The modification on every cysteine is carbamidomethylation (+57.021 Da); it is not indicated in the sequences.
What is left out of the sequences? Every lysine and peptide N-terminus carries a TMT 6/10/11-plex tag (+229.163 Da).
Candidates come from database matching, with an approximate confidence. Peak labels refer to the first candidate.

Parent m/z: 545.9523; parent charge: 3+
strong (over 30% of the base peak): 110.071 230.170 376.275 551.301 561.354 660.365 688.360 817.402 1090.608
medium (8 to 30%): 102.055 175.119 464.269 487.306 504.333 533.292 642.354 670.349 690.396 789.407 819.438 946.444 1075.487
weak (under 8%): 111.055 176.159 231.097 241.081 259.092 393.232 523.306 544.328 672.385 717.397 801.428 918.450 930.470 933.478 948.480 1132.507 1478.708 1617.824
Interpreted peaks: 376.275: y1+ +K, 504.333: y2+ +Q, 561.354: y3+ +G, 690.396: y4+ +E, 819.438: y5+ +E, 948.480: y6+ +E, 393.232: b1+ +Y, 464.269: b2+ +A, 551.301: b3+ +S, 688.360: b4+ +H, 817.402: b5+ +E, 946.444: b6+ +E, 1075.487: b7+ +E, 1132.507: b8+ +G, 487.306: y2-NH3+, 544.328: y3-NH3+, 672.385: y4-H2O+, 801.428: y5-H2O+, 930.470: y6-H2O+, 533.292: b3-H2O+, 670.349: b4-H2O+, 523.306: a3+, 660.365: a4+, 789.407: a5+, 918.450: a6+, 231.097: internal EE-CO, 241.081: internal EE-H2O, 259.092: internal EE, 102.055: immonium E, 110.071: immonium H, 230.170: whole tag
What it could be:
1. YASHEEEGQK: secure, 99%
Molecular formula: C65[13C]8H112N16[15N]2O24
Calculated monoisotopic mass: 1634.8306 Da
Precursor error: +2.7 ppm
Bonds covered: 9 of 9
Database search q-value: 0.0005
Protein: EF-hand domain-containing protein (NEMVEDRAFT_v1g184535, A7S1I1)
Location: 50-59
Organism: Nematostella vectensis
Observed mass: 1634.835 Da
Order not fixed by the main ion series: none

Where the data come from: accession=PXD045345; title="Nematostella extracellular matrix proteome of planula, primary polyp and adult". The origin of the sample is Nematostella vectensis. The sample: material: decellularized mesoglea (extracellular matrix). Cleavage enzyme: trypsin. What were the spectra measured on? Q Exactive.